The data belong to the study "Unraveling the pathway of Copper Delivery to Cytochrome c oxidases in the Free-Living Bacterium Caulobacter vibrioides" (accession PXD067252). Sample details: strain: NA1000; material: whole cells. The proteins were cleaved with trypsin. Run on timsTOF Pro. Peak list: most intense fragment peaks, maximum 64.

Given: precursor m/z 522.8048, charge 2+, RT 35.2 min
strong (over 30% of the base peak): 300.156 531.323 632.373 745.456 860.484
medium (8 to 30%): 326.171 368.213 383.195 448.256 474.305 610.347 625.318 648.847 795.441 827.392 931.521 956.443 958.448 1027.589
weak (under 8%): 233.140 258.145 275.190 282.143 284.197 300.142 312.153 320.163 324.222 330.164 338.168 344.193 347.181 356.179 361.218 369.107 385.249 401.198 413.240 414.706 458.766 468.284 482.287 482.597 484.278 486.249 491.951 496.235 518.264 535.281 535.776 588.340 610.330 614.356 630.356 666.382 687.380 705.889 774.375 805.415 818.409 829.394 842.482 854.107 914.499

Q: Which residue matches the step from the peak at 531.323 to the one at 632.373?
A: The match is threonine (T): gap 101.050, residue mass 101.048.

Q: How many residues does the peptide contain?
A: The peptide has 10 residues.

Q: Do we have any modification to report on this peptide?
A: The answer is no.

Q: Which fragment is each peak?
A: 361.218 -> y_3+, 474.305 -> y_4+, 531.323 -> y_5+, 632.373 -> y_6+, 745.456 -> y_7+, 860.484 -> y_8+, 931.521 -> y_9+, 300.156 -> b_3+, 413.240 -> b_4+, 344.193 -> y_3-NH3+, 614.356 -> y_6-H2O+, 914.499 -> y_9-NH3+, 282.143 -> b_3-H2O+, 666.382 -> b_7-H2O+, 258.145 -> internal GLS, 330.164 -> internal DLT

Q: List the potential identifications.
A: LADLTGLSVR - 99%
Likely also present: GLDPLIEGC[+57.0215]GALGHR/3 at m/z 522.27, with 383.195 -> b_4+, 482.287 -> y_4+, 827.392 -> y_8+, 956.443 -> y_9+